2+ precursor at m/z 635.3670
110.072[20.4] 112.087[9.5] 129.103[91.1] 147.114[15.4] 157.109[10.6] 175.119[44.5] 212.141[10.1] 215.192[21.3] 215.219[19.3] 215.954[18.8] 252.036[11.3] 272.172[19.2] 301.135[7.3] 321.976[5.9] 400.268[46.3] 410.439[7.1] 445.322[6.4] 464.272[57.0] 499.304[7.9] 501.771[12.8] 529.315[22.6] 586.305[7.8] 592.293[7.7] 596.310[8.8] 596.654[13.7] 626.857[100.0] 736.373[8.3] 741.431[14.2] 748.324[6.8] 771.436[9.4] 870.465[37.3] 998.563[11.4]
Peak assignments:
- precursor-NH3++, 626.857
- y7++, 464.272
- y3, 400.268
- y1, 175.119
- b7, 870.465
- y4, 529.315
- y2, 272.172
- b6, 741.431
- b8, 998.563
- y1-H2O, 157.109
- immonium R-NH3, 112.087
- y6, 771.436
- b4, 499.304
First choice: VKDRIEEKPR
How sure: 99%
PTMs: none
Molecular formula: C54H96N18O17
Calculated mass: 1268.7201 Da
Mass error: -0.5 ppm
Share of listed intensity explained: 57%
Bonds covered: 6 of 9
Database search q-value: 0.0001
Source protein: Zinc finger CCCH domain-containing protein 13 (Zc3h13, E9Q784)
Neutral mass: 1268.719 Da
Order taken from the database: V1-D3, I5-E6

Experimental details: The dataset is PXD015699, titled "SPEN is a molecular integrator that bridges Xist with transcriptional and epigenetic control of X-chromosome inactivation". Source species: Mus musculus. Conditions of this sample: material: nuclear extract; extract: GFP-trap immunoprecipitate. Digestion enzyme: trypsin. The peptide ions were fragmented by HCD; the mass spectrometer was Q Exactive HF-X.